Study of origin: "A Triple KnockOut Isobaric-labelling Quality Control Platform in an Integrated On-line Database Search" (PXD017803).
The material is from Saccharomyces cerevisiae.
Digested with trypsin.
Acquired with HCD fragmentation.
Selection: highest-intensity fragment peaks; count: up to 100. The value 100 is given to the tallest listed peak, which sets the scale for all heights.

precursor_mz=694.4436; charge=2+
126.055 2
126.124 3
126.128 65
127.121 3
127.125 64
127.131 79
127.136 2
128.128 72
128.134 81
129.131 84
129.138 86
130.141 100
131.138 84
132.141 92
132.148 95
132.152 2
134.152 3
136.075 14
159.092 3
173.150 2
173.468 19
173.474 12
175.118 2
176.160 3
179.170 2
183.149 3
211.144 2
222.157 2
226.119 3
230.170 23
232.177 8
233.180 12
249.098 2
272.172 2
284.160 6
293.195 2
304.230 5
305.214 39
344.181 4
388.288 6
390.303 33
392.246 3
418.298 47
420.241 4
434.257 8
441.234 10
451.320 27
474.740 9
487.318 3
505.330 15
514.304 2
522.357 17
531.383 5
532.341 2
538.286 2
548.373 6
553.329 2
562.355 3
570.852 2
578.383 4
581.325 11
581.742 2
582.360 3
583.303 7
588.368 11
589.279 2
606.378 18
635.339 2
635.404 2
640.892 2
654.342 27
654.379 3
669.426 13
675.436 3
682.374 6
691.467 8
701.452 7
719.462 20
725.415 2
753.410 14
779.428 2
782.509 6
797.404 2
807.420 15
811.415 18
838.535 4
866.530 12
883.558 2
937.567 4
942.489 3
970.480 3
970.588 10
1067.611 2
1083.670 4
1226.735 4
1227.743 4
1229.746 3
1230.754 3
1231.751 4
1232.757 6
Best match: (itraq8)-ISTLFAK(itraq8) - 99%
Modifications: an iTRAQ 8-plex tag on the N-terminus and an iTRAQ 8-plex tag on K7 | Share of listed intensity explained: 19% | From protein: Phosphoacetylglucosamine mutase (PCM1, P38628) | Residues: 323-329 | Species: Saccharomyces cerevisiae | Residues whose order the peaks leave open: none
Fragment assignments:
305.214: intact tag
390.303: a1
418.298: b1
451.320: y1
487.318: b2-H2O
505.330: b2
522.357: y2
578.383: a3
588.368: b3-H2O
606.378: b3
669.426: y3
691.467: a4
701.452: b4-H2O
719.462: b4
782.509: y4
838.535: a5
866.530: b5
883.558: y5
937.567: b6
970.588: y6